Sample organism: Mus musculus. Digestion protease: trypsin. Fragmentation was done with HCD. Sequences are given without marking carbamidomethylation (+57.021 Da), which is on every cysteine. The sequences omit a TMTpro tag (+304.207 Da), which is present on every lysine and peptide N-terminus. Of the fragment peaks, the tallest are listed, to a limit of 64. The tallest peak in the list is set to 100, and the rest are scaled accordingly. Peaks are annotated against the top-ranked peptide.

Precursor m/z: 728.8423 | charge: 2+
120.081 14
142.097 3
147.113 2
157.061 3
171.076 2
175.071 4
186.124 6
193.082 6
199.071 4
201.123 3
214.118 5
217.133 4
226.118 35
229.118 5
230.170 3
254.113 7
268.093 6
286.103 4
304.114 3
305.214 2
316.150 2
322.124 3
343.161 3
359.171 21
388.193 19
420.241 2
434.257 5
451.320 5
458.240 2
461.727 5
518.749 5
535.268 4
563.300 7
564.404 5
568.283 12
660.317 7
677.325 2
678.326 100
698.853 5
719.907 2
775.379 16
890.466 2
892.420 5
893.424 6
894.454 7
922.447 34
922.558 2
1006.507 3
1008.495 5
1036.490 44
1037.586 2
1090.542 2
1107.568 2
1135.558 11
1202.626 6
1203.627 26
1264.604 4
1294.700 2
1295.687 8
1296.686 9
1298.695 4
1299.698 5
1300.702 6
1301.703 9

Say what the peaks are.
y2 +SS: 193.082
y3 +E: 322.124
b1 +E: 434.257
b2 +E: 563.300
b3 +D: 678.326
b4 +P: 775.379
b5 +F: 922.447
b6 +N: 1036.490
b7 +V: 1135.558
b8 +E: 1264.604
y2-H2O: 175.071
y3-H2O: 304.114
b3-H2O: 660.317
a5: 894.454
a6: 1008.495
a7: 1107.568
internal NV-CO: 186.124
internal VE-CO: 201.123
internal NV: 214.118
internal VE: 229.118
internal VES: 316.150
internal NVE: 343.161
internal PFN: 359.171
internal PFNV: 458.240
imm(F): 120.081
cleaved tag: 305.214

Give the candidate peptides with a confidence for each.
EEDPFNVESS [99%]

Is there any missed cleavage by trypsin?
None were missed.

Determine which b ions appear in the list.
b1, b2, b3, b4, b5, b6, b7 and b8.

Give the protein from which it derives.
Epidermal growth factor receptor substrate 15 (Eps15, P42567), residues 597 to 606.

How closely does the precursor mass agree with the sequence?
Calculation gives m/z 728.8418, hence an error of +0.7 ppm.